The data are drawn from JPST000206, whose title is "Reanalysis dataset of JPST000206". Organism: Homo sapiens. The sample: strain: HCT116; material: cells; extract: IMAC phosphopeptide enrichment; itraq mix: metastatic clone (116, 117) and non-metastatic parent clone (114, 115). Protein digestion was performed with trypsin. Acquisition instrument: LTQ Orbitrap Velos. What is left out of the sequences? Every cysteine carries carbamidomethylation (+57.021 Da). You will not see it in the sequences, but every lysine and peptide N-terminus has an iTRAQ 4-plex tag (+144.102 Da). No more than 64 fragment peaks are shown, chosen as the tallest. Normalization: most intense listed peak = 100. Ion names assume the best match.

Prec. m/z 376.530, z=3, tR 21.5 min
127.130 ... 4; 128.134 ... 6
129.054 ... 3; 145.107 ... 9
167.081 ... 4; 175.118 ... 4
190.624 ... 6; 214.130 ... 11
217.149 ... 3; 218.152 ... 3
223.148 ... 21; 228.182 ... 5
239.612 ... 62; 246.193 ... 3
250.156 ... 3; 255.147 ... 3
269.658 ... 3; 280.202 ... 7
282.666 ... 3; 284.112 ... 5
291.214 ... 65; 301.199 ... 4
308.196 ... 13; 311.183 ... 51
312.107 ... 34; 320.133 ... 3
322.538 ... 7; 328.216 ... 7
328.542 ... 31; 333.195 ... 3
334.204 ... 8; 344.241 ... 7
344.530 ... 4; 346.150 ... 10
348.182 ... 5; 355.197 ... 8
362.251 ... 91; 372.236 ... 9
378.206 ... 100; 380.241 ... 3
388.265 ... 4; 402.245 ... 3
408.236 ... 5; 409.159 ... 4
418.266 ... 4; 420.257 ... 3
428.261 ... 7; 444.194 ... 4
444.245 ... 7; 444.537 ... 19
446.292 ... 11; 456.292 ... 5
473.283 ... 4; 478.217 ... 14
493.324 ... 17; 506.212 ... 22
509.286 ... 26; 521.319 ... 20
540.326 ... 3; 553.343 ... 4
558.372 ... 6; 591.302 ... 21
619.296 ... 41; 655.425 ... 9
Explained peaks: 145.107 is tag ion, 223.148 is y3-CH4SO^2+, 255.147 is y3^2+, 284.112 is a1, 291.214 is y1, 308.196 is int(PPL), 311.183 is b2-H3PO4, 312.107 is b1, 344.241 is y2-H2O, 355.197 is precursor-CH4SO^3+, 362.251 is y2, 408.236 is b3-H3PO4, 409.159 is b2, 478.217 is a3, 506.212 is b3, 509.286 is y3, 521.319 is b4-H3PO4, 558.372 is y4-CH4SO, 591.302 is a4, 619.296 is b4, 655.425 is y5-CH4SO
Putative IDs:
1. S[Phospho]PPLM[Oxidation]AK, almost certain, 99%
Formula: C41[13C]6H83N10[15N]2O15PS
Bond coverage: 6 of 6
Order taken from the database: none